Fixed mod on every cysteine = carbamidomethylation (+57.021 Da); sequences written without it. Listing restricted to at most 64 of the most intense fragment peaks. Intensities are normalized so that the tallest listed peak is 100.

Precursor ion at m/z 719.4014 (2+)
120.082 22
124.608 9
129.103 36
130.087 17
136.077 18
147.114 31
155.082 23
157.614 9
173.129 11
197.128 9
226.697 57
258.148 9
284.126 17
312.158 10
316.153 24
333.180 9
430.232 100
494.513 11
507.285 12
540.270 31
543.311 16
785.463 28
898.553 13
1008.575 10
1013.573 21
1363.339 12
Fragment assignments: y1-18 (129.103), y1-17 (130.087), y1 (147.114), int. PG (155.082), a2 (197.128), y2-18 (258.148), int. PGE (284.126), b3 (312.158), y3-17 (316.153), y3 (333.180), y4 (430.232), y9(2+) (507.285), b5 (540.270), y5 (543.311), y7 (785.463), y8 (898.553), b9 (1008.575), y9 (1013.573)
Sequence: [-17.0265]-QLSLDINKLPGEK (0.99)
Mods: cyclisation to pyroglutamate on the N-terminus
Calculated mass: 1436.7875 Da
Explained intensity: 74%
Backbone bonds with an ion: 8 of 12
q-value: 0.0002
Measured neutral mass: 1436.788 Da
Order not fixed by the main ion series: Q1-S3, N7-K8, G11-E12

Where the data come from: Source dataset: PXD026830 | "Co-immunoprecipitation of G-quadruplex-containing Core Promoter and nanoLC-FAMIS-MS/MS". Sample origin: Homo sapiens. Experimental condition: strain: HEK293T; material: nuclear extract; extract: pull-down with biotinylated G4-containing core promoter DNA; treatment: TMPyP4; dose: 20 µM. Enzyme used for proteolysis: trypsin. These are HCD spectra acquired on Orbitrap Exploris 480.